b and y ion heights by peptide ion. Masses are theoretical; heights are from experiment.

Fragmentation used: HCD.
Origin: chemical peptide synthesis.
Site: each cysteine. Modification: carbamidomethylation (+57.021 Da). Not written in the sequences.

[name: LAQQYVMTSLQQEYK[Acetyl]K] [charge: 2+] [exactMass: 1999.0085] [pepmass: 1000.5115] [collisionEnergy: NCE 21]
peak_mz	norm. int.	Ion
147.113	1200	y1
185.128	300	b2
313.187	1200	b3
317.218	1801	y2
441.246	2200	b4
480.282	2600	y3
604.309	4199	b5
609.324	1600	y4
703.377	5000	b6
737.383	2400	y5
834.418	3301	b7
844.422	1000	y13(2+)
865.441	3101	y6
908.451	3601	y14(2+)
927.459	300	b15(2+)
935.466	2600	b8
943.969	600	y15(2+)
978.525	2800	y7
1022.498	700	b9
1065.557	6099	y8
1135.582	700	b10
1166.605	7002	y9
1263.640	1300	b11
1297.646	10000	y10
1391.699	800	b12
1396.714	6499	y11
1520.741	1300	b13
1559.777	2900	y12
1683.805	600	b14
1687.836	1300	y13
1853.910	600	b15

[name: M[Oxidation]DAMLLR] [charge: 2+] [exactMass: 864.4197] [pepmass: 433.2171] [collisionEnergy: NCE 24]
peak_mz	norm. int.	Ion
175.119	2700	y1
263.070	5898	b2
266.667	200	y4(2+)
288.203	5400	y2
302.186	200	y5(2+)
334.107	3999	b3
401.287	7700	y3
465.147	700	b4
532.328	9502	y4
578.231	400	b5
603.365	10000	y5
718.392	5298	y6

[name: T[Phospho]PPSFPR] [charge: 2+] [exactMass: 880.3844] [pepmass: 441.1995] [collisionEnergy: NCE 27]
peak_mz	norm. int.	Ion
175.119	200	y1
272.172	300	y2
302.166	900	y5(2+)
350.692	4600	y6(2+)
419.240	200	y3
506.272	2200	y4
603.325	10000	y5
700.378	1200	y6

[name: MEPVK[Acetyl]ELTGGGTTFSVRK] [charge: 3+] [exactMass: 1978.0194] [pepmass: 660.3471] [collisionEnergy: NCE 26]
peak_mz	norm. int.	Ion
147.113	278	y1
261.090	2361	b2
489.314	278	y4
505.275	278	y10(2+)
555.799	556	y11(2+)
612.341	417	y12(2+)
636.383	417	y5
676.862	1111	y13(2+)
737.430	278	y6
761.915	1666	y14(2+)
811.449	556	y15(2+)
859.975	10000	y16(2+)
924.497	556	y17(2+)
1009.543	417	y10
1110.590	417	y11

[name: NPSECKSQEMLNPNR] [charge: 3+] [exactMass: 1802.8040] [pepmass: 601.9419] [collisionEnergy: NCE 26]
peak_mz	norm. int.	Ion
175.119	769	y1
193.611	616	y3(2+)
212.103	2770	b2
250.632	616	y4(2+)
307.174	462	y5(2+)
372.695	462	y6(2+)
386.215	9384	y3
428.178	769	b4
466.201	462	b8(2+)
500.258	10000	y4
530.722	1538	b9(2+)
608.809	923	y10(2+)
613.342	7385	y5
652.784	1077	b11(2+)
688.824	4155	y11(2+)
709.806	462	b12(2+)
744.382	4463	y6
753.345	3385	y12(2+)
796.861	8618	y13(2+)
845.388	1385	y14(2+)
873.425	2770	y7
1001.483	308	y8
1060.436	462	b9
1088.515	923	y9
1191.477	462	b10

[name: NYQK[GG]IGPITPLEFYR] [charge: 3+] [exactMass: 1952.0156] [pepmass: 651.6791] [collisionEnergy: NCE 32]
peak_mz	norm. int.	Ion
175.119	600	y1
278.114	700	b2
338.182	200	y2
406.172	900	b3
412.719	2900	y6(2+)
463.243	800	y7(2+)
485.251	1100	y3
568.311	100	y9(2+)
614.293	2500	y4
648.310	400	b4
727.377	1899	y5
761.394	500	b5
818.416	500	b6
824.430	10000	y6
915.468	200	b7
925.478	3000	y7
1028.552	200	b8
1038.562	500	y8
1135.615	400	y9
1192.636	1000	y10
1305.720	200	y11

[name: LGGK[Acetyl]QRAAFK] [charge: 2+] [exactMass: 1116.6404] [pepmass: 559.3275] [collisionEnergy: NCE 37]
peak_mz	norm. int.	Ion
147.113	6699	y1
171.113	2000	b2
228.134	900	b3
294.181	4099	y2
341.703	500	b6(2+)
365.218	800	y3
377.222	600	b7(2+)
398.240	700	b4
412.741	900	b8(2+)
436.255	600	y4
445.764	800	y7(2+)
474.275	3601	y8(2+)
502.785	10000	y9(2+)
592.357	1400	y5
682.399	1300	b6
720.415	3000	y6
753.437	1300	b7
824.474	6099	b8
890.521	800	y7
947.542	3401	y8
971.542	4299	b9
1004.564	8701	y9

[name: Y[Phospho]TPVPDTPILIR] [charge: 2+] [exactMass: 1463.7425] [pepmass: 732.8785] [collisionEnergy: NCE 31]
peak_mz	norm. int.	Ion
175.119	200	y1
345.085	800	b2
442.137	500	b3
462.779	1700	y8(2+)
541.206	400	b4
560.840	200	y10(2+)
611.424	500	y5
712.472	1700	y6
827.499	200	y7
924.551	10000	y8
1023.620	200	y9
1120.672	700	y10

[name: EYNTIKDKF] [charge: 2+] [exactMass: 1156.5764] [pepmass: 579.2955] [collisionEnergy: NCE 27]
peak_mz	norm. int.	Ion
166.086	6201	y1
293.113	4099	b2
294.181	3000	y2
407.156	1100	b3
409.208	3201	y3
433.243	3601	y7(2+)
496.756	3301	b8(2+)
508.204	900	b4
514.774	3701	y8(2+)
537.303	6699	y4
650.387	3999	y5
751.435	4700	y6
864.410	2600	b7
865.478	10000	y7
992.505	2500	b8

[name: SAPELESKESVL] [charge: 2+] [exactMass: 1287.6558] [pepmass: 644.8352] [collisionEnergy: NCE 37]
peak_mz	norm. int.	Ion
132.102	6904	y1
159.076	4285	b2
231.170	3333	y2
256.129	1666	b3
385.172	1666	b4
498.256	1428	b5
565.801	6431	y10(2+)
575.340	3572	y5
627.298	714	b6
662.372	7856	y6
791.415	5952	y7
904.499	10000	y8
971.468	2380	b9
1033.541	4285	y9
1058.500	2620	b10
1130.594	1428	y10